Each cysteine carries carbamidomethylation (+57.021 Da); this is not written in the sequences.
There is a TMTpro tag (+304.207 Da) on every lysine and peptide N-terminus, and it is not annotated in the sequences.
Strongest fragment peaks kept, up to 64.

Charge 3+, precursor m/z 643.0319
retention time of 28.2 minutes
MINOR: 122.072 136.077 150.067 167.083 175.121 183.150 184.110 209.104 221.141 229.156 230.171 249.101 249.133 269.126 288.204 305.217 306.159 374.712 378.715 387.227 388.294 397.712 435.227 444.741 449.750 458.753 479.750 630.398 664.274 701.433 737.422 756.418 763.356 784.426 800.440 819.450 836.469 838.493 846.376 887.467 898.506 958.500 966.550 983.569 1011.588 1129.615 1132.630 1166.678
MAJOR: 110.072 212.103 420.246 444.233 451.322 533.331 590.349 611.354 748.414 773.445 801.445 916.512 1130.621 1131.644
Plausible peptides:
1. DLGPNPIPAHCK, 0.99
Mods: only the fixed ones
Theoretical neutral mass: 1926.0642 Da
Mass error: +5.0 ppm
Bonds covered: 10 of 11
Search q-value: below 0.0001
Taxon: Mus musculus
Order not shown by the fragments: P4-N5
Interpreted peaks:
451.322  y1
611.354  y2
748.414  y3
374.712  y3^2
819.450  y4
916.512  y5
458.753  y5^2
420.246  b1
533.331  b2
590.349  b3
801.445  b5
898.506  b6
1011.588  b7
784.426  b5-NH3
184.110  internal PN-CO
209.104  internal AH
212.103  internal PN
269.126  internal GPN
306.159  internal PAH
110.072  Imm-H
305.217  tag ion

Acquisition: Species of origin: Mus musculus. Sample conditions: material: medial prefrontal cortex. Cleavage enzyme: trypsin. MS/MS acquired on Orbitrap Fusion Lumos.